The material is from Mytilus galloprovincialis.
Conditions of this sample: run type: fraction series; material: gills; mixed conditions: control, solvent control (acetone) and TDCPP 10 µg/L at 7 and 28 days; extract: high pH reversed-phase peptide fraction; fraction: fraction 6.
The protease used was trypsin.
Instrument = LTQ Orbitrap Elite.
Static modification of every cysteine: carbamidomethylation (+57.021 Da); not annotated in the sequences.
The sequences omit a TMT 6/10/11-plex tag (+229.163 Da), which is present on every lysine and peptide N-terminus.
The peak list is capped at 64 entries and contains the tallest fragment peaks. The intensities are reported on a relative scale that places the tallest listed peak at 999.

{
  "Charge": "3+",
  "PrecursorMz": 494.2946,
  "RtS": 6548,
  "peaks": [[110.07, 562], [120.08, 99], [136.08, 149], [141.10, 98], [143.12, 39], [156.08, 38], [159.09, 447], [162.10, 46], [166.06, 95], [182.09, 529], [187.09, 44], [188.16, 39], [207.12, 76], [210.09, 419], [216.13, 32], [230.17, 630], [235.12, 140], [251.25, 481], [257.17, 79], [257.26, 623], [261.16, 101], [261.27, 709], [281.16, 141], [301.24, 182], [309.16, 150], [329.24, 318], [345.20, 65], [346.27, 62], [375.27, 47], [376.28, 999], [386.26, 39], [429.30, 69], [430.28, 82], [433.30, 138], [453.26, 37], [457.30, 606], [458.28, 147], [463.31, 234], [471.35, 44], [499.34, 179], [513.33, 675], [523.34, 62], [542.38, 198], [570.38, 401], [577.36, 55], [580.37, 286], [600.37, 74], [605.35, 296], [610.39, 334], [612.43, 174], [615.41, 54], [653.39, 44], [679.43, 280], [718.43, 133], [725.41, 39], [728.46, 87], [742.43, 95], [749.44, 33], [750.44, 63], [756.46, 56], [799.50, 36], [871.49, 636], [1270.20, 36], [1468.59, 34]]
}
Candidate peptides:
- VQLWDPHK (prob. 99%)
Modifications: only the fixed ones | Calculated monoisotopic mass: 1479.8604 Da | Precursor error: +1.1 ppm | Share of listed intensity explained: 50% | Backbone bonds with an ion: 7 of 7 | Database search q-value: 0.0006 | Source protein: NADH dehydrogenase [ubiquinone] 1 beta subcomplex subunit 4 (MGAL_10B013006, A0A8B6D1E5) | Residues: 7-14 | Protein's organism: Mytilus galloprovincialis | Residues the ladder does not order: none
What each peak is: 110.07 [Imm-H]; 159.09 [Imm-W]; 207.12 [int(PH-CO)]; 230.17 [intact tag]; 235.12 [int(PH)]; 257.17 [y(2)++]; 301.24 [a(1)+]; 329.24 [b(1)+]; 376.28 [y(1)+]; 429.30 [a(2)+]; 457.30 [b(2)+]; 513.33 [y(2)+]; 542.38 [a(3)+]; 570.38 [b(3)+]; 610.39 [y(3)+]; 725.41 [y(4)+]; 728.46 [a(4)+]; 756.46 [b(4)+]; 871.49 [b(5)+]